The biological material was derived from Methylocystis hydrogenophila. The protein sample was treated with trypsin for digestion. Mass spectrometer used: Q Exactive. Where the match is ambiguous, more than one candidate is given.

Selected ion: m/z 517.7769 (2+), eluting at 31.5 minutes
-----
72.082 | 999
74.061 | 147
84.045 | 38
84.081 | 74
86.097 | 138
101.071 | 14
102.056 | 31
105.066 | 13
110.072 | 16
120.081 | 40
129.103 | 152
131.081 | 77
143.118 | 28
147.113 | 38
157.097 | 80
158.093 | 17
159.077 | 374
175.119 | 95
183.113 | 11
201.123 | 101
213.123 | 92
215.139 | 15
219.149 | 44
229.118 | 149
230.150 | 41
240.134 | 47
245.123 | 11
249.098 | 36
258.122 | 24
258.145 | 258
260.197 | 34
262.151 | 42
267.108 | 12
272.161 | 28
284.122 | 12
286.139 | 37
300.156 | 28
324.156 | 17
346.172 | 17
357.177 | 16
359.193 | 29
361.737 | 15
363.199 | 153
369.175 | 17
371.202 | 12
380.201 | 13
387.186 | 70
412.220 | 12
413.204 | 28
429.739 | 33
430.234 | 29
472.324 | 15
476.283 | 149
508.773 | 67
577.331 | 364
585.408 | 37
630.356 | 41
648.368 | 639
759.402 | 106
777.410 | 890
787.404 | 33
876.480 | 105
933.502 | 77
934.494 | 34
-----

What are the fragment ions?
72.082 [imm V] | 777.410 [y7+] | 648.368 [y6+] | 159.077 [b2+] | 577.331 [y5+] | 258.145 [b3+] | 363.199 [y3+] | 129.103 [internal GV-CO] | 476.283 [y4+] | 229.118 [internal VE] | 74.061 [a1+] | 86.097 [imm L/I] | 759.402 [y7-H2O+] | 876.480 [y8+] | 201.123 [internal VE-CO] | 175.119 [y1+] | 157.097 [internal GV] | 131.081 [a2+] | 933.502 [y9+] | 387.186 [b4+] | 508.773 [prec-H2O++] | 240.134 [b3-H2O+] | 262.151 [y2+] | 630.356 [y6-H2O+] | 230.150 [a3+] | 84.045 [imm E-H2O] | 286.139 [internal GVE] | 429.739 [y8-H2O++] | 102.056 [imm E] | 430.234 [y8-NH3++] | 359.193 [a4+] | 300.156 [internal VEA] | 346.172 [y3-NH3+] | 158.093 [y1-NH3+] | 369.175 [b4-H2O+] | 357.177 [internal GVEA] | 215.139 [internal TI] | 380.201 [y7-H2O++] | 245.123 [y2-NH3+]

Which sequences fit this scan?
TGVEATITSR
Reliability: 99%

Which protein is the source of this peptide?
Integration host factor subunit alpha (F7D13_06130, A0ABX6EN82, Methylocystis rosea), residues 76 to 85; the same sequence is also encoded elsewhere (other genes: 1).

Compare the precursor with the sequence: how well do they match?
The m/z should be 517.7775 in theory, so the error is -1.1 ppm.

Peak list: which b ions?
b2, b3 and b4.

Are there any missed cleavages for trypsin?
No missed cleavages.